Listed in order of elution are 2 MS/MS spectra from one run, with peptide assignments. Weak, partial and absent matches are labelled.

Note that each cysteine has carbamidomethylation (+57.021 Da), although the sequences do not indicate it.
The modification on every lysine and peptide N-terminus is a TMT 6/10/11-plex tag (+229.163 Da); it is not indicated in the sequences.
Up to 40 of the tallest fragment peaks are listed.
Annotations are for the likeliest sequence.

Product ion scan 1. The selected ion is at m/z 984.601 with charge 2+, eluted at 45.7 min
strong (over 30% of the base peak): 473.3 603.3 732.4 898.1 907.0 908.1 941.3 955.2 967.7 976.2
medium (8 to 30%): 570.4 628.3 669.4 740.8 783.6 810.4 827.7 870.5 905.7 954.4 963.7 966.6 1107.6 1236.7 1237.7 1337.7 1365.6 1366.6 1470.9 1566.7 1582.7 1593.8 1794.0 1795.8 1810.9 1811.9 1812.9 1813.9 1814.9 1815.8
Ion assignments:
y3+	603.3
y4+	732.4
y9+	1582.7
b5+	1107.6
b6+	1236.7
b7+	1365.6
y7-H2O++	669.4
y7-H2O+ or a7+	1337.7
b6+ isotope	1237.7
b7+ isotope	1366.6
Candidate: RLNKHEENLK
Certainty: 60%
Alternative assignments: another sequence or form (prob. 40%)

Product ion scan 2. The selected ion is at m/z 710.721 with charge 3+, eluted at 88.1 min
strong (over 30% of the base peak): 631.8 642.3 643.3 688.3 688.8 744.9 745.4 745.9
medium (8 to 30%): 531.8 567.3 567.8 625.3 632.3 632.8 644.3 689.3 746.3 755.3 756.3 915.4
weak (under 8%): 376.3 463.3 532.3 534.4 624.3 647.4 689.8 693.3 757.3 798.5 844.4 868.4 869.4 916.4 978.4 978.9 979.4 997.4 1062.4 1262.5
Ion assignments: none
Candidate: no peptide assigned

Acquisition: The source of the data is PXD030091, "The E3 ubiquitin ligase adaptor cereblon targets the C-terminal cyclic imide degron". Species listed for the study: Homo sapiens and Bos taurus. The study maps C-terminal cyclic imide post-translational modifications in proteins and tests whether the E3 ligase adaptor cereblon recognises them as degrons. Proteomes of tissues (red blood cells, bovine lens) and human cell lines were profiled by TMT-labelled quantitative proteomics to see how cereblon regulates these modifications globally. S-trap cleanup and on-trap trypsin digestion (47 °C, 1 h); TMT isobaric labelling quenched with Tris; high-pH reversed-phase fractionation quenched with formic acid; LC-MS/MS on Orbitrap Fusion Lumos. Proteolysis was carried out with trypsin. Mass spectrometer Orbitrap Fusion Lumos, fragmentation CID. Expect fragment mass errors of up to 0.5 m/z.